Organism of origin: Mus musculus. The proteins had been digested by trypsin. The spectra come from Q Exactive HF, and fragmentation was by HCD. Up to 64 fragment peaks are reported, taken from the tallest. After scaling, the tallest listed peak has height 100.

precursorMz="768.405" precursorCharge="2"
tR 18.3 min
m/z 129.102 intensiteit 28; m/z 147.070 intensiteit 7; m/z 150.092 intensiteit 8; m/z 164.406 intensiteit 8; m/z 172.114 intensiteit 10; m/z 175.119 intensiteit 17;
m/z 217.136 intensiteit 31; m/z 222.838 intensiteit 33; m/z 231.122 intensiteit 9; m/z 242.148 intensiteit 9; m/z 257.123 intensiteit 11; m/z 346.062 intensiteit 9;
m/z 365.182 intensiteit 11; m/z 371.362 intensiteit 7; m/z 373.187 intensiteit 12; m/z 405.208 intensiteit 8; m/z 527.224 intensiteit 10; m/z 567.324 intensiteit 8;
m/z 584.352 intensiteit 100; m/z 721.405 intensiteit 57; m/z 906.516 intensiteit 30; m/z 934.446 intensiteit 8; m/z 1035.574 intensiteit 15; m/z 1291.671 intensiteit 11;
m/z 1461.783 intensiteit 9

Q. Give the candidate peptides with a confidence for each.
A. MLQQEGKHPAQLR, 99%

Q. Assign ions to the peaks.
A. y_1 = 175.119, a_2 = 217.136, LQ internal = 242.148, QQ internal = 257.123, b_3 = 373.187, y_5-NH3 = 567.324, y_5 = 584.352, y_6 = 721.405, y_8 = 906.516, b_8-H2O = 934.446, y_9 = 1035.574, y_11 = 1291.671

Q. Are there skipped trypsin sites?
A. 1; cleavage was missed after K7.

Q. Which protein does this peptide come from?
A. Pyrroline-5-carboxylate reductase 3 (Pycr3, Q9DCC4), residues 219 to 231.

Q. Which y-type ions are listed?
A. y1, y5, y6, y8, y9 and y11.

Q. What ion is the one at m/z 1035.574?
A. The peak at m/z 1035.574 is y_9: the last 9 residues (EGKHPAQLR), charge 1+.